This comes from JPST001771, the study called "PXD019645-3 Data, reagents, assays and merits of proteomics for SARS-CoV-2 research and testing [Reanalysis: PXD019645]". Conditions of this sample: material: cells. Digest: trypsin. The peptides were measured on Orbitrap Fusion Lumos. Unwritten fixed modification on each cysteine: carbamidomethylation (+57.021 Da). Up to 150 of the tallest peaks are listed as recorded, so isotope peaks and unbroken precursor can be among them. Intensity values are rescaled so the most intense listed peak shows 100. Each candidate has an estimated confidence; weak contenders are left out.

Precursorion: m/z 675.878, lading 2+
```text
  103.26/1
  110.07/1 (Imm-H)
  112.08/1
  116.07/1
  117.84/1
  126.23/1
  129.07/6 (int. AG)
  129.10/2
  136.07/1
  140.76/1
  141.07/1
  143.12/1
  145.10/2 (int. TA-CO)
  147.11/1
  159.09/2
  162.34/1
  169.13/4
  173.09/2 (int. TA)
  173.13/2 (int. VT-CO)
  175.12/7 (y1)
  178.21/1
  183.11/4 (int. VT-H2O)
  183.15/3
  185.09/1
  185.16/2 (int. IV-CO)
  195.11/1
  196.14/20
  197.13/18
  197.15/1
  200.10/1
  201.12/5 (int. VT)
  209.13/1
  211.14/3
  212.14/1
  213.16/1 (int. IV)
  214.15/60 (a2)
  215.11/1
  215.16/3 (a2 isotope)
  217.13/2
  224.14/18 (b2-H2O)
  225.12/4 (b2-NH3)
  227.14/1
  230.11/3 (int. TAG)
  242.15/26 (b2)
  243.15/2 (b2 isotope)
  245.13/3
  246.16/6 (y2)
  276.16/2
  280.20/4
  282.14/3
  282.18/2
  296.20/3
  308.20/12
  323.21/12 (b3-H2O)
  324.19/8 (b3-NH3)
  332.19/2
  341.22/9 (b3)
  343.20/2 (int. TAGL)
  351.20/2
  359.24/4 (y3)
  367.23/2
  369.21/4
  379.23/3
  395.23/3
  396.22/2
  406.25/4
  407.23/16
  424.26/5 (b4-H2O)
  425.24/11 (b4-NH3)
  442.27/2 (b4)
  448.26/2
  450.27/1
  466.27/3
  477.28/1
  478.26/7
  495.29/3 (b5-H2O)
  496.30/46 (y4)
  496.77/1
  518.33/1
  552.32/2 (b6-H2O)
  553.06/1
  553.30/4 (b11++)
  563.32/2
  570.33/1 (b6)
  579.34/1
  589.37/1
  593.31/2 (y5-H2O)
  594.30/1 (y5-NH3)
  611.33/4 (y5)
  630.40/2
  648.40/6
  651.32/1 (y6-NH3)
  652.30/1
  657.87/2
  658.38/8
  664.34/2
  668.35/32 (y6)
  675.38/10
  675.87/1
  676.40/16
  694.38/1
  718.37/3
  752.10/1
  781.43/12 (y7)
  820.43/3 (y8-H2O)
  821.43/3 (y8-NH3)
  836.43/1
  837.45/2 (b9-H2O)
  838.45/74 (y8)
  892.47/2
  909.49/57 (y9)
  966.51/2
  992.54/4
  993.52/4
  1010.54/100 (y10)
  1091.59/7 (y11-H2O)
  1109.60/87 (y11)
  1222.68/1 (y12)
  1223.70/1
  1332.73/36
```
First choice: QIVTAGLGDHLAR
Chance of being right: 0.99
Modifications: none
Share of listed intensity explained: 71%
Cleavages seen: 12 of 12
Precursor neutral mass: 1349.741 Da